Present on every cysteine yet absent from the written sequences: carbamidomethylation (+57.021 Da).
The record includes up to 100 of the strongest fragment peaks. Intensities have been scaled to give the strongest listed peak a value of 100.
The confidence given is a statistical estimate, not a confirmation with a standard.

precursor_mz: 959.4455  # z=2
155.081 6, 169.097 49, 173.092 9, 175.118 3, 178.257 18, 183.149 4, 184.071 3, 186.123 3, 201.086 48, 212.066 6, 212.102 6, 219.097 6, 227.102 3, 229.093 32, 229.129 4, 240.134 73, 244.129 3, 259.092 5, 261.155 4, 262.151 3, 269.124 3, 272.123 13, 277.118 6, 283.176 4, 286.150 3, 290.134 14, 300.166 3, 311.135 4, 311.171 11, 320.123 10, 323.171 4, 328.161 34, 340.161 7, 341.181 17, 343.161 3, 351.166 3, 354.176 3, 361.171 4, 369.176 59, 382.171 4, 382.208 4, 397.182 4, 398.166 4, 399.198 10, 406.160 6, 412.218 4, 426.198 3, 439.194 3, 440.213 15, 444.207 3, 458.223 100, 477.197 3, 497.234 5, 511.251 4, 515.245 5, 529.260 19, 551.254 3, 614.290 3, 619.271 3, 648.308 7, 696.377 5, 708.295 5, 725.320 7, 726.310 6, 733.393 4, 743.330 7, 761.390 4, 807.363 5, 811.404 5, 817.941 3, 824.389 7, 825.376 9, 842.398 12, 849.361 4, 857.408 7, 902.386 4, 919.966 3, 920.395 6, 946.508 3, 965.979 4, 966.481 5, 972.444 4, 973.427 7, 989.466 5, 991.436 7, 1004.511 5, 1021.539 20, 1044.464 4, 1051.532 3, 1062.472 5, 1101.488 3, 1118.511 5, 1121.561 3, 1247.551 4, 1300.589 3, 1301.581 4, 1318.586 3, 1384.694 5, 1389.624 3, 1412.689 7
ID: NNVAGGTEVFEEAAAPAAEA
Probability correct: 0.99
Modified residues: none
Formula: C81H124N22O32
Precursor mass error: +0.6 ppm
Share of listed intensity explained: 67%
Backbone bonds with an ion: 15 of 19
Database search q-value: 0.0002
Fragment ions: y5 (458.223) | internal-AAP (240.134) | internal-PAAE (369.176) | internal-AP (169.097) | y2-H2O (201.086) | b3 (328.161) | b2 (229.093) | y6 (529.260) | y5-H2O (440.213) | y3 (290.134) | y3-H2O (272.123) | b9 (842.398) | internal-AAAP (311.171) | b4 (399.198) | b9-NH3 (825.376) | b8-H2O (725.320) | b9-H2O (824.389) | b8 (743.330) | internal-FE (277.118) | y2 (219.097) | internal-FEE (406.160) | b2-NH3 (212.066) | b8-NH3 (726.310) | b10 (989.466) | internal-EE (259.092) | b11 (1118.511) | y4 (361.171) | b12 (1247.551) | y6-H2O (511.251) | b3-NH3 (311.135) | b13-H2O 13C (1301.581) | b10-NH3 (972.444) | b4-NH3 (382.171) | y4-H2O (343.161) | b5-NH3 (439.194) | b7 (614.290) | internal-FEEA (477.197) | b13-H2O (1300.589) | a3 (300.166) | b14 (1389.624) | b11-NH3 (1101.488) | b13 (1318.586)

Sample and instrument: Digestion of the proteins employed trypsin. Instrument used: Orbitrap Fusion Lumos. Fragmentation used: HCD.